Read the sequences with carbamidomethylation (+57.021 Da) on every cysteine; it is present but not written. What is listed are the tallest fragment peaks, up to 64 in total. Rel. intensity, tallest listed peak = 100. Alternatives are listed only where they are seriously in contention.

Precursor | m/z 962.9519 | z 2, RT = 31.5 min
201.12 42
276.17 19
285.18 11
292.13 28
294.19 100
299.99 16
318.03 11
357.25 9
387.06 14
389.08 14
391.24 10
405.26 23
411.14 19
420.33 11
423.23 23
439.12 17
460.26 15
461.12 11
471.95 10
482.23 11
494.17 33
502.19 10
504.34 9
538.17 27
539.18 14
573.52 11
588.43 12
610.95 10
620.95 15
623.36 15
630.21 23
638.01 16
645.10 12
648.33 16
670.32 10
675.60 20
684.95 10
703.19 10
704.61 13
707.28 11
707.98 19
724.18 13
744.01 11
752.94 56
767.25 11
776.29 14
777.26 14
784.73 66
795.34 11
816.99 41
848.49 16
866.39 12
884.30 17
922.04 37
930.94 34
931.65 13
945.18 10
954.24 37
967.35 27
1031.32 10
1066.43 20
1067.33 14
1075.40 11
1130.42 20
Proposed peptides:
- EVKPGHFVM[Oxidation]CTEAEFK, probability 0.99
Mods: oxidation on M9
Formula: C85H129N21O26S2
Error: +1.7 ppm
Intensity explained: 36%
Bonds covered: 10 of 15
Source protein: Oligopeptide transport ATP-binding protein OppF (oppF, P24137)
Position in protein: 287-302
Species: Bacillus subtilis
Fragment matches: [(201.12, "a2+"), (276.17, "y2-H2O+"), (294.19, "y2+"), (357.25, "b3+"), (423.23, "y3+"), (494.17, "y4+"), (623.36, "y5+"), (630.21, "b6-H2O+ or y10-H2O++"), (648.33, "b6+"), (724.18, "y6+"), (784.73, "y13++"), (795.34, "b7+"), (884.30, "y7+"), (954.24, "p-H2O++"), (1031.32, "y8+"), (1130.42, "y9+")]

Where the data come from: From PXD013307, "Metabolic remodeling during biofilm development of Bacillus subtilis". In terms of species, the sample is from Bacillus subtilis subsp. subtilis NCIB 3610 = ATCC 6051 = DSM 10. Conditions of this sample: strain: NCIB 3610; material: pellicle biofilm cells; time: 28 h. The digesting enzyme was trypsin. The fragments were produced by HCD. Fragment masses are of low resolution, good to about 0.5 m/z.